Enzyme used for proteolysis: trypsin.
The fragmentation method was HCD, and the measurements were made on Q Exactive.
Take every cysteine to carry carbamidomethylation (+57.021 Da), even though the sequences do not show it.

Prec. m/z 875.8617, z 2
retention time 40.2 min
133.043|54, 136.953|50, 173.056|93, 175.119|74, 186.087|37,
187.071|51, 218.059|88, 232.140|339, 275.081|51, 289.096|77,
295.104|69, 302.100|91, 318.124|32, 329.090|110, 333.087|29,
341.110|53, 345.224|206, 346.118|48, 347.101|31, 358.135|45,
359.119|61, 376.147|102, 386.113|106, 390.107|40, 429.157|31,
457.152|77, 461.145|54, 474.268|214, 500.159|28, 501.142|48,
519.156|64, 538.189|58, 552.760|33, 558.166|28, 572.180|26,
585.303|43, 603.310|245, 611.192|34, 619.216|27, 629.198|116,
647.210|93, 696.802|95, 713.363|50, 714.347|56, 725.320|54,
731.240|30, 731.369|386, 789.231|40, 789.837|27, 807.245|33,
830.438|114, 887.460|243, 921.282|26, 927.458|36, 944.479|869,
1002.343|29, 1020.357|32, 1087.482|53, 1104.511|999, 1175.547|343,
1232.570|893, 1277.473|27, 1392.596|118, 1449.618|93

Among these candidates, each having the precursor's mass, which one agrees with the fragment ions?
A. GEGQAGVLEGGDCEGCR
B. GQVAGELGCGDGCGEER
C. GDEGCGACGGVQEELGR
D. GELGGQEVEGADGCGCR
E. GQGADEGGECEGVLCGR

C

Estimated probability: 0.99
What each peak is: 133.043 -> C(cam) immonium, 173.056 -> b2, 175.119 -> y1, 187.071 -> internal-EG, 218.059 -> internal-GC, 232.140 -> y2, 275.081 -> internal-GCG, 289.096 -> internal-CGA, 302.100 -> b3, 329.090 -> internal-EGC-H2O, 341.110 -> b4-H2O, 345.224 -> y3, 346.118 -> internal-GCGA, 347.101 -> internal-EGC, 359.119 -> b4, 474.268 -> y4, 501.142 -> b5-H2O, 519.156 -> b5, 552.760 -> y10 2+, 558.166 -> b6-H2O, 585.303 -> y5-H2O, 603.310 -> y5, 619.216 -> a7, 629.198 -> b7-H2O, 647.210 -> b7, 696.802 -> y13 2+, 713.363 -> y6-H2O, 714.347 -> y6-NH3, 725.320 -> y14 2+, 731.369 -> y6, 789.231 -> b8-H2O, 789.837 -> y15 2+, 807.245 -> b8, 830.438 -> y7, 887.460 -> y8, 921.282 -> b10, 927.458 -> y9-NH3, 944.479 -> y9, 1002.343 -> b11-H2O, 1020.357 -> b11, 1087.482 -> y10-NH3, 1104.511 -> y10, 1175.547 -> y11, 1232.570 -> y12, 1392.596 -> y13, 1449.618 -> y14